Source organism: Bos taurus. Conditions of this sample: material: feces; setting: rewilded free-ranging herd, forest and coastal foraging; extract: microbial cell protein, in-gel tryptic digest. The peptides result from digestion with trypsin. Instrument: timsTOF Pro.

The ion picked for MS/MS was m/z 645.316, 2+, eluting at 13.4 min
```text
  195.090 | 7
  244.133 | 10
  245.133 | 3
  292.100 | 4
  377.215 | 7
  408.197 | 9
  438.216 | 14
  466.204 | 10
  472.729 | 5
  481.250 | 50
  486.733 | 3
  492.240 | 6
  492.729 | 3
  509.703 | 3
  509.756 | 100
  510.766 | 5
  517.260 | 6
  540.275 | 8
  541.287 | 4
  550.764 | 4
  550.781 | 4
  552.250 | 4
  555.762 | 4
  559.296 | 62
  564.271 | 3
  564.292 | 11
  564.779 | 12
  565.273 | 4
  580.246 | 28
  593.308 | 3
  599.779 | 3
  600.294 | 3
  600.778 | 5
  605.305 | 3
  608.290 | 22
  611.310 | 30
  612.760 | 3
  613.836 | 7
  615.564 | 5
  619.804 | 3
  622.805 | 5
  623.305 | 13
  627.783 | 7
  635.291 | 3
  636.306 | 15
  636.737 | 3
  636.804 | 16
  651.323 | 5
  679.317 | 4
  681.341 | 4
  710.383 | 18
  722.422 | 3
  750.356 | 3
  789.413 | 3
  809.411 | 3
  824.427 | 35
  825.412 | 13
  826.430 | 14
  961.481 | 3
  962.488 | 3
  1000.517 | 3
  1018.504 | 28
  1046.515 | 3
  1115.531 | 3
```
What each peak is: 377.215 y3 +TTR, 540.275 y4 +Y, 611.310 y5 +A, 710.383 y6 +V, 824.427 y7 +N, 961.481 y8 +H, 481.250 y8^2, 1018.504 y9 +G, 509.756 y9^2, 559.296 y10^2 +V, 466.204 b4, 580.246 b5 +N, 679.317 b6 +V, 750.356 b7 +A, 593.308 y5-18, 472.729 y8-17^2, 550.781 y10-17^2, 244.133 a2, 552.250 a5, 651.323 a6, 636.306 p-18^2, 636.804 p-17^2, 408.197 int VGHN
Leading candidate: (cam)-DVGHNVAYTTR (confidence 70%); alternatively D(cam)VGHNVAYTTR (confidence 15%)
Localization is not certain.
Measured neutral mass: 1288.617 Da